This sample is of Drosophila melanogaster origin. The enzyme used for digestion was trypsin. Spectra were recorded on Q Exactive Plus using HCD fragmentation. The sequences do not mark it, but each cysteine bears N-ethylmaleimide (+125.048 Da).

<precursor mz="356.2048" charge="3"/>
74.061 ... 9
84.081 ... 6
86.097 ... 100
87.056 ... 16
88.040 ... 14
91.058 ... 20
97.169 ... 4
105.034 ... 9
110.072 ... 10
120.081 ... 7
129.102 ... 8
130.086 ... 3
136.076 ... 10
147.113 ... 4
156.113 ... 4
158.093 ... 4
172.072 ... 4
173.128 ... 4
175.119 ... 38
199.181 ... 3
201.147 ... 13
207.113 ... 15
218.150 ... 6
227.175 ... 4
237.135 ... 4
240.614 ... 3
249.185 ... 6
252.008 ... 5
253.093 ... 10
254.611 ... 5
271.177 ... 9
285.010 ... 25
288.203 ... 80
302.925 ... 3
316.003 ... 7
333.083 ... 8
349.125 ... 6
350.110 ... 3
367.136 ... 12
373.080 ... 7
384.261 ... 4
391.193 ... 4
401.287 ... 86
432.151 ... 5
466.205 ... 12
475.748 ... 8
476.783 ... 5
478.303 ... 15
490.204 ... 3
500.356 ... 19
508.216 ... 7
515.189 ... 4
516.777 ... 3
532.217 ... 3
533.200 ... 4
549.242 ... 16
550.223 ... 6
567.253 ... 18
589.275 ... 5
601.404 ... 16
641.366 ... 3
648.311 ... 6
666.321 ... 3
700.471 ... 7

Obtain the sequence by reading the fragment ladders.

Neutral mass 1065.593 Da (precursor m/z 356.2048, 3+).

y fragments, read from the C-terminus, starting with one water and one proton (19.018):
y1 175.119: +156.101 = R
y2 288.203: +113.084 = L/I
y3 401.287: +113.084 = L/I
y4 500.356: +99.069 = V
y5 601.404: +101.048 = T
y6 700.471: +99.067 = V
Intact peptide (MH+) less the final y ion: 366.13 = an unread stretch

Stepping through the b ions from the N-terminus, beginning from a proton (1.007):
b? 367.136: +366.129 = an unread stretch
b? 466.205: +99.069 = V
b? 567.253: +101.048 = T
b? 666.321: +99.068 = V
Subtract the last b ion from the whole peptide (MH+, less water): 382.27 = an unread stretch

Together the steps give {366.129}VTVLLR, with each open stretch written as its mass. Each L may be isoleucine.

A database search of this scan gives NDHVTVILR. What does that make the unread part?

NDH weighs 366.129, for the gap of 366.129.
Peptide mass: 1065.593 Da (calculated).

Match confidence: 99%
What each peak is: 86.097 = imm(L/I), 401.287 = y3, 288.203 = y2, 175.119 = y1, 500.356 = y4, 567.253 = b5, 601.404 = y5, 87.056 = a1, 549.242 = b5-H2O, 88.040 = imm(D), 201.147 = y3++, 466.205 = b4, 367.136 = b3, 110.072 = imm(H), 253.093 = int DH, 271.177 = y2-NH3, 74.061 = imm(T), 700.471 = y6, 550.223 = b5-NH3, 349.125 = b3-H2O, 648.311 = b6-H2O, 476.783 = y8++, 227.175 = int IL, 237.135 = int HV, 384.261 = y3-NH3, 158.093 = y1-NH3, 666.321 = b6, 199.181 = int IL-CO, 350.110 = b3-NH3